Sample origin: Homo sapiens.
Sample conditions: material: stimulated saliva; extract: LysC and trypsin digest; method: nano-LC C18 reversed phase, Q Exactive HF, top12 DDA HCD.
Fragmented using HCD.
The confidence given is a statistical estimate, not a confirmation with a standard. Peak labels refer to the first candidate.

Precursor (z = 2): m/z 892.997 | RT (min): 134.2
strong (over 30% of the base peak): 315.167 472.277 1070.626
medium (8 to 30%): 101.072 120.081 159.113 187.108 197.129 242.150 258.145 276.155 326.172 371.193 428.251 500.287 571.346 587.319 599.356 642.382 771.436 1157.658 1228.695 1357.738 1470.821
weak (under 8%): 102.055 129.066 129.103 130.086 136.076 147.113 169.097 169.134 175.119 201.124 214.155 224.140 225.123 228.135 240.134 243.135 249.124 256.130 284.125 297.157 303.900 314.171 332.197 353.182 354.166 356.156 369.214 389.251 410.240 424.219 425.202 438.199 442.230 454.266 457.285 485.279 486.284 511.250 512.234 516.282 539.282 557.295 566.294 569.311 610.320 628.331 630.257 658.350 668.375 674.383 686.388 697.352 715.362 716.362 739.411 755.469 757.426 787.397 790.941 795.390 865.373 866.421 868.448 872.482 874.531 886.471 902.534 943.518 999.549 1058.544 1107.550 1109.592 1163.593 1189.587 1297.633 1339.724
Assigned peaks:
y1 +K: 147.113
y2 +E: 276.155
y4 +PV: 472.277
y5 +V: 571.346
y6 +A: 642.382
y7 +L: 755.469
y8 +F: 902.534
y10 +PA: 1070.626
y11 +S: 1157.658
y12 +A: 1228.695
y13 +E: 1357.738
y14 +L: 1470.821
b2 +SV: 187.108
b3 +Q: 315.167
b4 +L: 428.251
b5 +E: 557.295
b6 +A: 628.331
b7 +S: 715.362
y1-H2O: 129.103
y1-NH3: 130.086
y2-H2O: 258.145
y4-H2O: 454.266
y13-H2O: 1339.724
y15-H2O++: 790.941
b2-H2O: 169.097
b3-H2O: 297.157
b4-H2O: 410.240
b5-H2O: 539.282
b6-H2O: 610.320
b7-H2O: 697.352
b8-NH3: 795.390
b9-NH3: 866.421
a2: 159.113
internal-VP-CO: 169.134
internal-VP: 197.129
internal-QL-CO: 214.155
internal-LE-H2O: 225.123
internal-VQ: 228.135
internal-QL: 242.150
internal-LE: 243.135
internal-ASP: 256.130
internal-LEA: 314.171
internal-PVE: 326.172
internal-AFL: 332.197
internal-QLE-H2O: 353.182
internal-QLE: 371.193
internal-QLEA: 442.230
internal-PAFLA: 500.287
internal-PAFLAV: 599.356
imm Q: 101.072
imm E: 102.055
imm F: 120.081
Proposed peptide: SVQLEASPAFLAVPVEK, probability 0.99
PTMs: none | Monoisotopic mass: 1783.9720 Da | Explained intensity: 78% | Protein: Alpha-2-macroglobulin (A2M, P01023) | Location: 825-841